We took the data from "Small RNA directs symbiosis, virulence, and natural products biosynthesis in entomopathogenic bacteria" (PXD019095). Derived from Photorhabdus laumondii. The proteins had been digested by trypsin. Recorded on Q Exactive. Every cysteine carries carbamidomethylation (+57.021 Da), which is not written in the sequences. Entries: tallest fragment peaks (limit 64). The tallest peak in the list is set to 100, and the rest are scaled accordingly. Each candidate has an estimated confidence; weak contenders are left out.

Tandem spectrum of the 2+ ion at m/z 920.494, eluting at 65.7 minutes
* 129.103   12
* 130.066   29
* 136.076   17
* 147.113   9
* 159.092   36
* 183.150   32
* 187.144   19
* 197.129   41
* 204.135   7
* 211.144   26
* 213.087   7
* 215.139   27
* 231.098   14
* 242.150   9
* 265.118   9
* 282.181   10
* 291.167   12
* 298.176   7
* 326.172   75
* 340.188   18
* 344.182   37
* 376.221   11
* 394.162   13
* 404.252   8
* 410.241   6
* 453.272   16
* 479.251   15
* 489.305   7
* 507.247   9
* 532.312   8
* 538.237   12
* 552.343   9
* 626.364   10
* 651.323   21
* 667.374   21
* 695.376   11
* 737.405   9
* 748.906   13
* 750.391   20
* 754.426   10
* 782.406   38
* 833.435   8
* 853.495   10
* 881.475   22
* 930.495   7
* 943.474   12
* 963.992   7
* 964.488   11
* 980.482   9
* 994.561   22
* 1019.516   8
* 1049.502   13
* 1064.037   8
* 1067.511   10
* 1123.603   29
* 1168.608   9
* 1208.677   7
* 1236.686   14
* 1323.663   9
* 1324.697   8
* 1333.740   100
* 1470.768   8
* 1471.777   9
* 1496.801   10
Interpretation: ITEYPIELVSYQLSGK
Confidence: 99%
Mods: none; Elemental formula: C85H134N18O27; Intensity explained: 67%; Backbone bonds with an ion: 14 of 15; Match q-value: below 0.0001; Residues the ladder does not order: I1-T2
Matched peaks:
* 129.103   12 y1-H2O
* 130.066   29 ?
* 136.076   17 immonium Y
* 147.113   9 y1
* 159.092   36 ?
* 183.150   32 internal PI-CO
* 187.144   19 a2
* 197.129   41 b2-H2O
* 204.135   7 y2
* 211.144   26 internal PI
* 213.087   7 internal TE-H2O
* 215.139   27 b2
* 231.098   14 internal TE
* 242.150   9 internal QL
* 265.118   9 ?
* 282.181   10 ?
* 291.167   12 y3
* 298.176   7 ?
* 326.172   75 b3-H2O
* 340.188   18 internal PIE
* 344.182   37 b3
* 376.221   11 ?
* 394.162   13 internal TEY
* 404.252   8 y4
* 410.241   6 ?
* 453.272   16 internal PIEL
* 479.251   15 a4
* 489.305   7 ?
* 507.247   9 b4
* 532.312   8 y5
* 538.237   12 ?
* 552.343   9 internal PIELV
* 626.364   10 ?
* 651.323   21 ?
* 667.374   21 y12(2+)
* 695.376   11 y6
* 737.405   9 ?
* 748.906   13 y13(2+)
* 750.391   20 ?
* 754.426   10 ?
* 782.406   38 y7
* 833.435   8 ?
* 853.495   10 ?
* 881.475   22 y8
* 930.495   7 ?
* 943.474   12 ?
* 963.992   7 ?
* 964.488   11 ?
* 980.482   9 ?
* 994.561   22 y9
* 1019.516   8 ?
* 1049.502   13 ?
* 1064.037   8 ?
* 1067.511   10 ?
* 1123.603   29 y10
* 1168.608   9 ?
* 1208.677   7 ?
* 1236.686   14 y11
* 1323.663   9 ?
* 1324.697   8 ?
* 1333.740   100 y12
* 1470.768   8 ?
* 1471.777   9 ?
* 1496.801   10 y13